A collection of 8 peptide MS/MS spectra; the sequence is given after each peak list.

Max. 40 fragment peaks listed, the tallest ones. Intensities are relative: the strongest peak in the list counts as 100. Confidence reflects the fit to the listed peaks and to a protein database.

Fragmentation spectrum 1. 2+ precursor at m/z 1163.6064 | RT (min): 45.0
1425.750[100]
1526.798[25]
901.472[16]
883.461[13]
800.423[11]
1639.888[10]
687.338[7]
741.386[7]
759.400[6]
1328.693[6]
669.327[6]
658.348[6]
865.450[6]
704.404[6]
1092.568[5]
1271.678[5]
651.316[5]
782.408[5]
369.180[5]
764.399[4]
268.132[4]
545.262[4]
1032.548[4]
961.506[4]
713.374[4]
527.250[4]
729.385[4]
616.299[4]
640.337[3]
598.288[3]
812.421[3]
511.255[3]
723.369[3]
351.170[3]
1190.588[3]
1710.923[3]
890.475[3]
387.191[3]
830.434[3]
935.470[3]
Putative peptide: AAPSTTSALTPGPAAAAADAAASSVAK
Match probability: 90%
Peak assignments: 387.191 int(PSTT) | 511.255 b6-H2O | 545.262 int(PSTTSA) | 598.288 b7-H2O | 616.299 b7 | 669.327 b8-H2O | 687.338 b8 | 704.404 y8 | 713.374 y17++ | 782.408 b9-H2O | 800.423 b9 | 883.461 b10-H2O | 890.475 y10 | 901.472 b10 | 961.506 y11 | 1032.548 y12 | 1092.568 y25++ | 1271.678 y15 | 1328.693 y16 | 1425.750 y17 | 1526.798 y18 | 1639.888 y19 | 1710.923 y20

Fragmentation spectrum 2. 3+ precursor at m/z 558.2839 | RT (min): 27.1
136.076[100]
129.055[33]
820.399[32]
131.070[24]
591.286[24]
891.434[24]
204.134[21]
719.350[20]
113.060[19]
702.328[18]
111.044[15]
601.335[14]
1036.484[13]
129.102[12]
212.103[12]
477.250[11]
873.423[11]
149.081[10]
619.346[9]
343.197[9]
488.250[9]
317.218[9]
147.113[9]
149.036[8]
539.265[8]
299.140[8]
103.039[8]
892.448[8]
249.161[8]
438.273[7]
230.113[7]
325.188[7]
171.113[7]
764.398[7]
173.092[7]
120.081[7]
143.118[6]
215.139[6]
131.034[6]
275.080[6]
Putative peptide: LGTALYYATQNC[Carbamidomethyl]LGK
Match probability: 99%
Peak assignments: 129.102 y1-H2O | 136.076 imm. Y | 143.118 a2 | 147.113 y1 | 171.113 b2 | 173.092 int(TA) | 204.134 y2 | 212.103 int(TQ-H2O) | 230.113 int(TQ) | 275.080 int(NC[Carbamidomethyl]) | 317.218 y3 | 325.188 b4-H2O | 343.197 b4 | 438.273 b5-H2O | 477.250 y4 | 591.286 y5 | 601.335 b6-H2O | 619.346 b6 | 702.328 y6-NH3 | 719.350 y6 | 764.398 b7-H2O | 820.399 y7 | 873.423 y8-H2O | 891.434 y8 | 1036.484 y9-H2O

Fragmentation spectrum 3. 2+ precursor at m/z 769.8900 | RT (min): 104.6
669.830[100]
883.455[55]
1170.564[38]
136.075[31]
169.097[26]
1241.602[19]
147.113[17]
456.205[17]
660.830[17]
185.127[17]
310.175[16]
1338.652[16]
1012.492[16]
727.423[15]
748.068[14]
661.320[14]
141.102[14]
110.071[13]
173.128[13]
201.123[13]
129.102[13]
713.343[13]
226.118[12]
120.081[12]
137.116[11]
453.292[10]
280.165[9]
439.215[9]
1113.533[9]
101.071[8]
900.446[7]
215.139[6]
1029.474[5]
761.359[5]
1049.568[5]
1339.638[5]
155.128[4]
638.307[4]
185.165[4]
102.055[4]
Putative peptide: ISPAGTEPAYIEYK
Match probability: 99%
Peak assignments: 102.055 imm. E | 129.102 y1-H2O | 136.075 imm. Y | 141.102 int(PA-CO) | 147.113 y1 | 169.097 int(PA) | 173.128 a2 | 201.123 b2 | 226.118 int(PAG) | 280.165 b3-H2O | 310.175 y2 | 439.215 y3 | 456.205 int(PAGTE) | 638.307 b7-H2O | 660.830 y12-H2O++ | 661.320 y12-NH3++ | 669.830 y12++ | 713.343 y13++ | 883.455 y7 | 1012.492 y8 | 1113.533 y9 | 1170.564 y10 | 1241.602 y11 | 1338.652 y12

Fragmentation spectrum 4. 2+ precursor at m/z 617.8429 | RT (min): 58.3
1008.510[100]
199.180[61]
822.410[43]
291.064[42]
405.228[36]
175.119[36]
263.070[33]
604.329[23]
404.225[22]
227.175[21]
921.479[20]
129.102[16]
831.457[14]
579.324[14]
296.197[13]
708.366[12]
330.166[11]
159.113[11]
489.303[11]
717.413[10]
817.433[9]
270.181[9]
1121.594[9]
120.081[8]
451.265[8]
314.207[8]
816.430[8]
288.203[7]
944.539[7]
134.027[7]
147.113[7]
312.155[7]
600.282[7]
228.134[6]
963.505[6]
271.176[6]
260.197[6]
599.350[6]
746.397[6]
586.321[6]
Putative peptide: LLSVNEQYIR
Match probability: 99%
Peak assignments: 175.119 y1 | 199.180 a2 | 227.175 b2 | 271.176 y2-NH3 | 288.203 y2 | 296.197 b3-H2O | 314.207 b3 | 451.265 y3 | 579.324 y4 | 708.366 y5 | 822.410 y6 | 921.479 y7 | 1008.510 y8 | 1121.594 y9

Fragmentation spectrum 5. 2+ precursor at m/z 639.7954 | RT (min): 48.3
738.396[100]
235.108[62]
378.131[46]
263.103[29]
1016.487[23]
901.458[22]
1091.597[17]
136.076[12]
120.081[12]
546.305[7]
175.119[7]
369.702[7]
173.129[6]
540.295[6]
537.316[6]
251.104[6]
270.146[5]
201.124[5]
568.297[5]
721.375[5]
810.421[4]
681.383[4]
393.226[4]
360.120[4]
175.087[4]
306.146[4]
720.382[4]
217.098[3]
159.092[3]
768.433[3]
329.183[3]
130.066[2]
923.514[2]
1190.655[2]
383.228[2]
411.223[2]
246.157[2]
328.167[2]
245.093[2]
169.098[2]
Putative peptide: DFDYPTFFAR
Match probability: 99%
Peak assignments: 120.081 imm. F | 136.076 imm. Y | 175.119 y1 | 235.108 a2 | 245.093 b2-H2O | 246.157 y2 | 263.103 b2 | 360.120 b3-H2O | 369.702 y6++ | 378.131 b3 | 393.226 y3 | 540.295 y4 | 720.382 y6-H2O | 721.375 y6-NH3 | 738.396 y6 | 901.458 y7 | 1016.487 y8

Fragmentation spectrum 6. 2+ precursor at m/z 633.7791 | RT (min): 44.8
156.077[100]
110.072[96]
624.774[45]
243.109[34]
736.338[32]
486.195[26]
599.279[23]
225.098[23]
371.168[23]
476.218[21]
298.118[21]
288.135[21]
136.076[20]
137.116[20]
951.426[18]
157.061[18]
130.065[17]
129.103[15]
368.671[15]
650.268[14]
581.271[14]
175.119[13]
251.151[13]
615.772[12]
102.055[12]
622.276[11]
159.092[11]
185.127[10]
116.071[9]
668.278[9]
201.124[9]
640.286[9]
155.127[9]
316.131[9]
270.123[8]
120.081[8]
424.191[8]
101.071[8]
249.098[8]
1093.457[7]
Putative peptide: EWSQHIN[Deamidated]GASH
Match probability: 99%
Peak assignments: 101.071 imm. Q | 102.055 a1 | 110.072 imm. H | 156.077 y1 | 159.092 imm. W | 225.098 y2-H2O | 243.109 y2 | 251.151 int(HI) | 288.135 a2 | 298.118 b2-H2O | 316.131 b2 | 368.671 y7++ | 371.168 y4 | 424.191 y8-NH3++ | 476.218 y9++ | 486.195 y5 | 581.271 y6-H2O | 599.279 y6 | 624.774 prec-H2O++ | 640.286 a5 | 650.268 b5-H2O | 668.278 b5 | 736.338 y7 | 951.426 y9

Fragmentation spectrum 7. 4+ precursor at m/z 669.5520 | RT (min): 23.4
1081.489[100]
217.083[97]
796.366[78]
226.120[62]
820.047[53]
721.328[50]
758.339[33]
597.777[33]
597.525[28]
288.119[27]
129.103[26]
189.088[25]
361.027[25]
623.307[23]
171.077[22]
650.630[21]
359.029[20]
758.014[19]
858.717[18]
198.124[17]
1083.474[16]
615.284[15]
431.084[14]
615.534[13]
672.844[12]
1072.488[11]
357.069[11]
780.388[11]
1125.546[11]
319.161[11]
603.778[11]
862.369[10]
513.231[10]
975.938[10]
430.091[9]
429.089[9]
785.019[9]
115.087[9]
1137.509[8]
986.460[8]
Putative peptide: TDAPQPDVKEEEEEKEEEKDKGD at M+1
Match probability: 90%
Peak assignments: 189.088 a2 | 198.124 int(PQ-CO) | 217.083 b2 | 226.120 int(PQ) | 288.119 b3 | 319.161 y3 | 513.231 b5 | 597.525 y20++++ | 597.777 y20++++ isotope | 603.778 y10++ | 615.284 y21++++ | 615.534 y21++++ isotope | 650.630 y16+++ | 721.328 y18+++ | 796.366 y20+++ | 820.047 y21+++ | 1072.488 y18-H2O++ | 1081.489 y18++

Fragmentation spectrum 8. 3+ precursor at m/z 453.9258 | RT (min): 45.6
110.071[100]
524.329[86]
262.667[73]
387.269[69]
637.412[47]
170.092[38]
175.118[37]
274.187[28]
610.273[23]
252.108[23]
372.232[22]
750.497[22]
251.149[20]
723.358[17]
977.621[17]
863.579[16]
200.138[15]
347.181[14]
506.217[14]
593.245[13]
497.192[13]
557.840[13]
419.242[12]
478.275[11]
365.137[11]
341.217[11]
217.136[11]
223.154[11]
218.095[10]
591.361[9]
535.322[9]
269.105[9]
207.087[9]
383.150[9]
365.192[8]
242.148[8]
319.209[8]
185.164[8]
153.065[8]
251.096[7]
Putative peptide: NMHNLLIHLVR
Match probability: 99%
Peak assignments: 110.071 imm. H | 175.118 y1 | 218.095 a2 | 223.154 int(IH-CO) | 251.149 int(IH) | 252.108 int(HN) | 262.667 y4++ | 269.105 int(MH) | 274.187 y2 | 319.209 y5++ | 341.217 int(NLL) | 365.137 b3-H2O | 365.192 int(HNL) | 372.232 y9+++ | 383.150 b3 | 387.269 y3 | 478.275 int(HNLL) | 497.192 b4 | 524.329 y4 | 557.840 y9++ | 593.245 b5-NH3 | 610.273 b5 | 637.412 y5 | 723.358 b6 | 750.497 y6 | 863.579 y7 | 977.621 y8

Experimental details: Source species: Homo sapiens. Ion dissociation was performed by HCD.